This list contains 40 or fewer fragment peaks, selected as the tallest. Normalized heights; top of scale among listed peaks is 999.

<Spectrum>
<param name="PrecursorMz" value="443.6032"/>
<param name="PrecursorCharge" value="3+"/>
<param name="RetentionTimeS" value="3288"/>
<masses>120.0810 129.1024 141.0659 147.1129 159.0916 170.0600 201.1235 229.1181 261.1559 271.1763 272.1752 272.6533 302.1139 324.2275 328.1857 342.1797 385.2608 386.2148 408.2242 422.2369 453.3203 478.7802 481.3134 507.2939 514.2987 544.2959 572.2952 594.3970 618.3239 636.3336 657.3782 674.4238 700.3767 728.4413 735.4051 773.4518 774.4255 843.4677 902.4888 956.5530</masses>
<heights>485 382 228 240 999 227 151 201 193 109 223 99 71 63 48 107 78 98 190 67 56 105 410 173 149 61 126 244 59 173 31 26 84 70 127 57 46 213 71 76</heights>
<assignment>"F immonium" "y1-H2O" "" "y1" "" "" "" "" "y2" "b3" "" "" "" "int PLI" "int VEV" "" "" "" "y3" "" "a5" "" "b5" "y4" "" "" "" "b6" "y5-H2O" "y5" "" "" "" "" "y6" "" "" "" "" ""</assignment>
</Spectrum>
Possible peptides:
1. KAAPLIVEVFNK, probability 0.99
Modifications: none | Error: +1.1 ppm | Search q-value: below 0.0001 | Precursor neutral mass: 1327.788 Da
Looks chimeric with: RQTWLWEEDRILK, 4+, precursor 443.99. Ions: b3 at 386.2148; b4 at 572.2952; y6 at 773.4518; y7 at 902.4888

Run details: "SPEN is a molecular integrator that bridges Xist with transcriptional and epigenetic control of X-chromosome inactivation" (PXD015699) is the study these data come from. The biological source of the sample is Mus musculus. Recorded for this sample: material: nuclear extract; extract: GFP-trap immunoprecipitate. The protease used was trypsin. Instrument and fragmentation method: Q Exactive HF-X, HCD.